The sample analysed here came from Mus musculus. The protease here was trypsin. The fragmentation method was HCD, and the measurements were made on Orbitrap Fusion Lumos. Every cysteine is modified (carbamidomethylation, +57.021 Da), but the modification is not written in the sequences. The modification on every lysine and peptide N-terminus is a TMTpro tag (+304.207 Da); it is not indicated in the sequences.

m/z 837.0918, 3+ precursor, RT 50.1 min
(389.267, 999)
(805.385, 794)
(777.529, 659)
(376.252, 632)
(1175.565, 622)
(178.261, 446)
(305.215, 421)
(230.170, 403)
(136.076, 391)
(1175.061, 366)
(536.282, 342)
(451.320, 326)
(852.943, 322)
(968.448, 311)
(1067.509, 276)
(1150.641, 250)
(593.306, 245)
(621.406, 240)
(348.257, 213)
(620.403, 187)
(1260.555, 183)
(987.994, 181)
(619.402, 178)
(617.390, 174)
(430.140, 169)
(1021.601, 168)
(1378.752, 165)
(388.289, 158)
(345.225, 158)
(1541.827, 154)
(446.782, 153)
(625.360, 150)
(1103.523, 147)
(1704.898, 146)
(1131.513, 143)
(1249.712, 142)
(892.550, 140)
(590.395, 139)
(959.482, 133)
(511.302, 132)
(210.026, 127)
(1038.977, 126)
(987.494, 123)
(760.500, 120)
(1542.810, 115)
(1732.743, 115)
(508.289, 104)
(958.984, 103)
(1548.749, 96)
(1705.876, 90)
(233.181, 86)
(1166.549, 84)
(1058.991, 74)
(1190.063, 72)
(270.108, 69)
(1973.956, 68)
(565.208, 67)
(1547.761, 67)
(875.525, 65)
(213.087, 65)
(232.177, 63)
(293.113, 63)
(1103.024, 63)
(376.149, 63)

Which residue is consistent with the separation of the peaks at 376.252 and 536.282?
Gap 160.030: cysteine (C) with carbamidomethylation, residue mass 160.031.

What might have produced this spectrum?
  ACGPDYYEVEEDGIRK [99%]

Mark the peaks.
m/z 451.320: y1
m/z 777.529: y4
m/z 389.267: y4 2+
m/z 892.550: y5
m/z 446.782: y5 2+
m/z 1021.601: y6
m/z 511.302: y6 2+
m/z 1150.641: y7
m/z 1249.712: y8
m/z 625.360: y8 2+
m/z 1378.752: y9
m/z 1541.827: y10
m/z 852.943: y11 2+
m/z 958.984: y13 2+
m/z 987.494: y14 2+
m/z 1067.509: y15 2+
m/z 376.252: b1
m/z 536.282: b2
m/z 593.306: b3
m/z 805.385: b5
m/z 968.448: b6
m/z 1131.513: b7
m/z 1260.555: b8
m/z 1732.743: b12
m/z 590.395: y2-NH3
m/z 760.500: y4-NH3
m/z 875.525: y5-NH3
m/z 1058.991: y15-NH3 2+
m/z 348.257: a1
m/z 508.289: a2
m/z 1103.523: a7
m/z 213.087: PD internal
m/z 270.108: GPD internal
m/z 293.113: YE internal
m/z 376.149: PDY internal
m/z 430.140: CGPD internal
m/z 136.076: imm Y
m/z 305.215: intact tag
m/z 959.482: y13 2+ 13C
m/z 987.994: y14 2+ 13C

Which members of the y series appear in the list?
y1, y4, y5, y6, y7, y8, y9, y10, y11, y13, y14 and y15.

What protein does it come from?
Epidermal growth factor receptor (Egfr, Q01279), residues 310 to 325.

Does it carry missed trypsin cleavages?
Count: 1. Location: after R15.